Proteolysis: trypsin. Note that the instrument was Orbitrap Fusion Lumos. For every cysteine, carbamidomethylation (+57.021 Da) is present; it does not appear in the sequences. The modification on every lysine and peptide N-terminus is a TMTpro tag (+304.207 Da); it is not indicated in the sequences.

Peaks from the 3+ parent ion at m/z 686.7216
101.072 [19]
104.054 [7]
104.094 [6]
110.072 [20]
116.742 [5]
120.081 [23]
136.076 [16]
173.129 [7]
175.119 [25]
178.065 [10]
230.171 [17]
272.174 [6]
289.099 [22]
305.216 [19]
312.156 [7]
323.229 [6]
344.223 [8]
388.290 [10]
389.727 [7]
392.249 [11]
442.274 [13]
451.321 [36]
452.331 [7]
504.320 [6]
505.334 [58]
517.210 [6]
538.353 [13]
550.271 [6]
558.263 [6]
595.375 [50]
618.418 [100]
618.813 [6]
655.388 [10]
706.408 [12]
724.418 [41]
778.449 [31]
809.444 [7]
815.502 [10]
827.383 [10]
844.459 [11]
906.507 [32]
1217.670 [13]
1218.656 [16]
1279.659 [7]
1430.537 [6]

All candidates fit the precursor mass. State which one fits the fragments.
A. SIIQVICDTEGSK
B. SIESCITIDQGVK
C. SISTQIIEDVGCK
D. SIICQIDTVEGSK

Pick D, SIICQIDTVEGSK.

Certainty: 99%
Annotation:
m/z 101.072: imm(Q)
m/z 289.099: internal CQ
m/z 305.216: tag ion
m/z 392.249: b1
m/z 451.321: y1
m/z 505.334: b2
m/z 517.210: internal CQID
m/z 538.353: y2
m/z 595.375: y3
m/z 618.418: b3
m/z 706.408: y4-H2O
m/z 724.418: y4
m/z 778.449: b4
m/z 906.507: b5